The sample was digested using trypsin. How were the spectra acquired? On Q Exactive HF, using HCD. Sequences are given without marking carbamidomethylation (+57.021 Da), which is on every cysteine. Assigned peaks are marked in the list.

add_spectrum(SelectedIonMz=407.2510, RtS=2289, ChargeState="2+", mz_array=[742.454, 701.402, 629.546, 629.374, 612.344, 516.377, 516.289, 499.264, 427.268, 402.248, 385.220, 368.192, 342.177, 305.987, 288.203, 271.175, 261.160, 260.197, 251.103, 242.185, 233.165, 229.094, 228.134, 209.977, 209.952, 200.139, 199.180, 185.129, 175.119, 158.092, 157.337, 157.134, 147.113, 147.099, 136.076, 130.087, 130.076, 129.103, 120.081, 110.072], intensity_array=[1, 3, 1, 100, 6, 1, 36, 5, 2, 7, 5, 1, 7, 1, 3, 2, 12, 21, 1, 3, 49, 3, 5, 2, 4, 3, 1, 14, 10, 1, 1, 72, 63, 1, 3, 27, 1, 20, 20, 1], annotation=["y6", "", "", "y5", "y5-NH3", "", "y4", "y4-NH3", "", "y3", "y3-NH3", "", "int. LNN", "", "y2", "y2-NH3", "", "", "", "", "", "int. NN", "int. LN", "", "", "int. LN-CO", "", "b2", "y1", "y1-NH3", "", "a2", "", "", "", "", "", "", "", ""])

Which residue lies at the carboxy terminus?
Arginine, written R.

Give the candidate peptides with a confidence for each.
AILNNIR 99%

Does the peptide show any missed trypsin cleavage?
No missed sites.

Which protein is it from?
Cobyric acid synthase (cobQ, Q180T4), residues 454 to 460.

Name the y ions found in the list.
y1, y2, y3, y4, y5 and y6.

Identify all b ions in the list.
b2.